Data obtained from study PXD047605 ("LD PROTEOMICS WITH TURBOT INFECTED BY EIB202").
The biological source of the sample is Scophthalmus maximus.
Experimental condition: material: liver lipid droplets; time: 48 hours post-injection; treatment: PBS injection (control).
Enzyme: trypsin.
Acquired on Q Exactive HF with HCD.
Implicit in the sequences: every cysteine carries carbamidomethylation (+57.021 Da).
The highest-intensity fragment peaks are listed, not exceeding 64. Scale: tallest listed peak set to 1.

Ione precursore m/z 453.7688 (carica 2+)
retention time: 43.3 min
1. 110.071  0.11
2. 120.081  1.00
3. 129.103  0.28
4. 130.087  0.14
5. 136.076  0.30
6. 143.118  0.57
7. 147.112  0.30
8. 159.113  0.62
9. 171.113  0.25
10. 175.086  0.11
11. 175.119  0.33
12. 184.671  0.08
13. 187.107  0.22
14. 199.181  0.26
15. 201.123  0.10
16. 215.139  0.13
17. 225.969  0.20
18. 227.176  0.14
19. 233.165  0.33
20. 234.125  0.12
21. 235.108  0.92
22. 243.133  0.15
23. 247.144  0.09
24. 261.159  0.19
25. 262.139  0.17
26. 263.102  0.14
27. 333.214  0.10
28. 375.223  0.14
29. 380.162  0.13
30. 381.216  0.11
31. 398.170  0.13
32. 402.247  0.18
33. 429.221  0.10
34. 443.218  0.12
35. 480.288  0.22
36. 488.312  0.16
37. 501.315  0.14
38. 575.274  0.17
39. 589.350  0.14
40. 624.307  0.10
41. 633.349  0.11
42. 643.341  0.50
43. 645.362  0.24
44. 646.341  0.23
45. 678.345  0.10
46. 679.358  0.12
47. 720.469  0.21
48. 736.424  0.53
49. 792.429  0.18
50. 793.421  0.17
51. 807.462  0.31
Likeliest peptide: VAFTLLDK
Assignment confidence: confident
Theoretical neutral mass: 905.5222 Da
Explained intensity: 34%
Bond coverage: 7 of 7
Neutral mass: 905.523 Da
Order not fixed by the main ion series: none
Fragment matches:
1. 110.071  0.11 <unknown>
2. 120.081  1.00 <Imm-F>
3. 129.103  0.28 <y_1-H2O>
4. 130.087  0.14 <y_1-NH3>
5. 136.076  0.30 <unknown>
6. 143.118  0.57 <a_2>
7. 147.112  0.30 <y_1>
8. 159.113  0.62 <unknown>
9. 171.113  0.25 <b_2>
10. 175.086  0.11 <unknown>
11. 175.119  0.33 <unknown>
12. 184.671  0.08 <unknown>
13. 187.107  0.22 <unknown>
14. 199.181  0.26 <unknown>
15. 201.123  0.10 <unknown>
16. 215.139  0.13 <unknown>
17. 225.969  0.20 <unknown>
18. 227.176  0.14 <unknown>
19. 233.165  0.33 <unknown>
20. 234.125  0.12 <unknown>
21. 235.108  0.92 <unknown>
22. 243.133  0.15 <unknown>
23. 247.144  0.09 <unknown>
24. 261.159  0.19 <unknown>
25. 262.139  0.17 <y_2>
26. 263.102  0.14 <unknown>
27. 333.214  0.10 <unknown>
28. 375.223  0.14 <y_3>
29. 380.162  0.13 <unknown>
30. 381.216  0.11 <unknown>
31. 398.170  0.13 <unknown>
32. 402.247  0.18 <unknown>
33. 429.221  0.10 <unknown>
34. 443.218  0.12 <unknown>
35. 480.288  0.22 <unknown>
36. 488.312  0.16 <y_4>
37. 501.315  0.14 <unknown>
38. 575.274  0.17 <unknown>
39. 589.350  0.14 <y_5>
40. 624.307  0.10 <unknown>
41. 633.349  0.11 <unknown>
42. 643.341  0.50 <unknown>
43. 645.362  0.24 <unknown>
44. 646.341  0.23 <unknown>
45. 678.345  0.10 <unknown>
46. 679.358  0.12 <unknown>
47. 720.469  0.21 <unknown>
48. 736.424  0.53 <y_6>
49. 792.429  0.18 <unknown>
50. 793.421  0.17 <unknown>
51. 807.462  0.31 <y_7>